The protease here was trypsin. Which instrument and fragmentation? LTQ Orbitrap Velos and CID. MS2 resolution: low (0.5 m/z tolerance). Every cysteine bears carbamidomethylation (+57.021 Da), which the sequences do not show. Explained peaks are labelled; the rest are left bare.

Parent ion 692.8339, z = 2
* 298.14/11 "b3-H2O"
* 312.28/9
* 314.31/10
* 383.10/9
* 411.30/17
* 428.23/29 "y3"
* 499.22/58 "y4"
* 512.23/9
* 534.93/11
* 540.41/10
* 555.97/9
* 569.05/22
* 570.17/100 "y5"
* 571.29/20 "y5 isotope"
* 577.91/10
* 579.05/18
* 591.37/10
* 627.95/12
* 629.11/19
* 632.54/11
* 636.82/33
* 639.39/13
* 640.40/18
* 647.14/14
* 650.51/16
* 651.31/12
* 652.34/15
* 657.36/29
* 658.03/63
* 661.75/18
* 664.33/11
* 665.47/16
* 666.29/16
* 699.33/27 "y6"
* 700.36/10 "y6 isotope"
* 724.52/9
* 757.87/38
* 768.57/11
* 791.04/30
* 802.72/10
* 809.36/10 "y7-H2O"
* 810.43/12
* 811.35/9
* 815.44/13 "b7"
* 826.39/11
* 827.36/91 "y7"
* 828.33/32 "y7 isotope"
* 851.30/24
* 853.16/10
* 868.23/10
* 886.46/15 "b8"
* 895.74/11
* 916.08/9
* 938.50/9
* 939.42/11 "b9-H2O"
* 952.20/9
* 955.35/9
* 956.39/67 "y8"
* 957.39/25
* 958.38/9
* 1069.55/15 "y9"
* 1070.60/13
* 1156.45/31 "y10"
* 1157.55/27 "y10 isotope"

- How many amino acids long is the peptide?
  12 residues in total.

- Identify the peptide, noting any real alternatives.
  VESLEQEAANER(+10.01)
Estimated probability: 99%
Alternative assignments: none in contention

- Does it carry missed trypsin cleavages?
  The peptide contains none.

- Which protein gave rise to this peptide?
  Amyloid-beta precursor protein (APP, P05067), residues 439 to 450.